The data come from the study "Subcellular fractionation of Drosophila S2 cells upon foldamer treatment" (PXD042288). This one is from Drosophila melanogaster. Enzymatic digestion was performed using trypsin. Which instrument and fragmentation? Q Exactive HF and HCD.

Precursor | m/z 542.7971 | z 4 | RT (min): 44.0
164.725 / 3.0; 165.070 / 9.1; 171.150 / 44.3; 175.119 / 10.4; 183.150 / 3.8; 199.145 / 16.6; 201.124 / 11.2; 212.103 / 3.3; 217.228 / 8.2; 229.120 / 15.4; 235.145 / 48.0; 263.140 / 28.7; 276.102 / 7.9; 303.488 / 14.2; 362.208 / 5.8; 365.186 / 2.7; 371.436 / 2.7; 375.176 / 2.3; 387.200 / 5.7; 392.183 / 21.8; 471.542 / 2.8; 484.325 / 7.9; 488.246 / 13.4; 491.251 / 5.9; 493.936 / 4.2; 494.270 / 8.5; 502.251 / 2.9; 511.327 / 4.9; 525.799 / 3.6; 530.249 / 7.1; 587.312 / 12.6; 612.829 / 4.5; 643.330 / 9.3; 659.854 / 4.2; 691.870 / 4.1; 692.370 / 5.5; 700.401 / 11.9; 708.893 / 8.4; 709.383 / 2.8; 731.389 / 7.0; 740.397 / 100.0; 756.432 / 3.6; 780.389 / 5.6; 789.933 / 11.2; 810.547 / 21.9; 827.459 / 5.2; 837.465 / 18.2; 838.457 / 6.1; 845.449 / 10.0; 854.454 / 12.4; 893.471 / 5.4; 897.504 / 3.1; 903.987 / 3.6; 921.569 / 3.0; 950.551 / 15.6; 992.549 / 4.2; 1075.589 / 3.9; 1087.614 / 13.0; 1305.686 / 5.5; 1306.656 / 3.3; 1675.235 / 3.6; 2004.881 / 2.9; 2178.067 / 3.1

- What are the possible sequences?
  VVYVEVPGTHHLHLVTPDR
Certainty: 99%

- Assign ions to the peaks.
  171.150 a2; 175.119 y1; 199.145 b2; 201.124 internal VT; 229.120 internal VE; 235.145 internal VY-CO; 263.140 internal VY; 362.208 b3; 387.200 y3; 392.183 internal YVE; 488.246 y4; 491.251 internal VYVE; 493.936 y13^3+; 530.249 internal PGTHH; 587.312 y5; 612.829 y10^2+; 643.330 internal PGTHHL; 691.870 y12^2+; 692.370 y12^2+ isotope; 700.401 y6; 731.389 y13-H2O^2+; 740.397 y13^2+; 789.933 y14^2+; 837.465 y7; 845.449 y15-H2O^2+; 854.454 y15^2+; 903.987 y16^2+; 950.551 y8; 1087.614 y9

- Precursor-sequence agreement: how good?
  The deviation from the calculated m/z of 542.7957 is +2.5 ppm.

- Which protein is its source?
  Probable serine hydrolase (kraken, O18391), residues 301 to 319.

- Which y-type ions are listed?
  y1, y3, y4, y5, y6, y7, y8, y9, y10, y12, y13, y14, y15 and y16.